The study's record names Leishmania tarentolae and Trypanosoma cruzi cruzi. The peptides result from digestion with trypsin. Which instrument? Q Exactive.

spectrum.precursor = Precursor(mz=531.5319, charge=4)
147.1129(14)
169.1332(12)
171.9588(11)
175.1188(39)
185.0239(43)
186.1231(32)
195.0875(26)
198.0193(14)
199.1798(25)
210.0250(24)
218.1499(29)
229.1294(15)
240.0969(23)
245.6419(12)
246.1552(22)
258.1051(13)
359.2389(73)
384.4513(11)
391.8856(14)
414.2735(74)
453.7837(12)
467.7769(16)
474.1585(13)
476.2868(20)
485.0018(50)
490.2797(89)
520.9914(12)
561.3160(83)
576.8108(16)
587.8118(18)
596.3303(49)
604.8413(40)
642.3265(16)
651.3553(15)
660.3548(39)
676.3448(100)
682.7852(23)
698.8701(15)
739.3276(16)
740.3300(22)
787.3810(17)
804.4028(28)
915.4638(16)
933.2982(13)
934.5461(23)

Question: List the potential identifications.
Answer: GKLDKAHALQEQQDAMIAR, probability 99%

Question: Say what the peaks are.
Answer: y1 = 175.1188 | b2 = 186.1231 | y2-NH3 = 229.1294 | y4^2 = 245.6419 | y2 = 246.1552 | y3 = 359.2389 | b9^2 = 467.7769 | y4 = 490.2797 | y5 = 561.3160 | b11-NH3^2 = 587.8118 | b11^2 = 596.3303 | b12-H2O^2 = 651.3553 | b12^2 = 660.3548 | y6 = 676.3448 | y7-NH3 = 787.3810 | y7 = 804.4028 | b9 = 934.5461

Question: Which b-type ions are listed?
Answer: b2, b9, b11 and b12.

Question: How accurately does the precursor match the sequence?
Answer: A theoretical m/z of 531.5311 puts the error at +1.5 ppm.